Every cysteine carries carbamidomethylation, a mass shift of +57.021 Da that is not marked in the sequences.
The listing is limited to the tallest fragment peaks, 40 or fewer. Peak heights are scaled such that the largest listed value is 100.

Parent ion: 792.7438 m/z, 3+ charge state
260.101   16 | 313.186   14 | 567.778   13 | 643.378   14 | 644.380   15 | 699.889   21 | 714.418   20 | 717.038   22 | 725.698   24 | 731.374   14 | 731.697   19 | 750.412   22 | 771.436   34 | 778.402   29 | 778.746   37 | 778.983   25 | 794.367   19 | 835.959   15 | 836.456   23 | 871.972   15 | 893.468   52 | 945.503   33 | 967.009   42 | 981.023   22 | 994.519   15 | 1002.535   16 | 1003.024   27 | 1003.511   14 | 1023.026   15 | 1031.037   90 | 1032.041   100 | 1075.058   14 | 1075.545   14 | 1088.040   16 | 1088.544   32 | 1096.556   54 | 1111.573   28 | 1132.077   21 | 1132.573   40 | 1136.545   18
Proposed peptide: IAMGAFDK(+43.01)TRPTVSSGAVGLAQR - probable
Theoretical neutral mass: 2375.2380 Da
Measured neutral mass: 2375.210 Da
Order not shown by the fragments: R10-V13, V18-R23
Marked peaks:
- y6, 643.38
- y7, 714.42
- y8, 771.44
- y10, 945.50
- y14²⁺, 699.89
- y15²⁺, 750.41
- y16²⁺, 835.96
- y17²⁺, 893.47
- y18²⁺, 967.01
- y19²⁺, 1002.54
- y20²⁺, 1031.04
- y21²⁺, 1096.56
- y21³⁺, 731.37
- y22²⁺, 1132.08
- y21-NH3²⁺, 1088.04
- internal LAQ, 313.19
- y16²⁺ isotope, 836.46
- y21-NH3²⁺ isotope, 1088.54
- y22²⁺ isotope, 1132.57

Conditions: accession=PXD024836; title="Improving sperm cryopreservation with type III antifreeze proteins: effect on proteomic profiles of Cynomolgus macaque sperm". Washed sperm were sonicated in lysis buffer, and protein was quantified by BCA and digested with trypsin. Peptides were separated on a 25 cm C18 column with a nanoElute UHPLC and analysed label-free on a timsTOF Pro in PASEF mode. Conditions of this sample: organism: Macaca fascicularis; material: sperm. Cleaved with trypsin. Acquired on timsTOF Pro.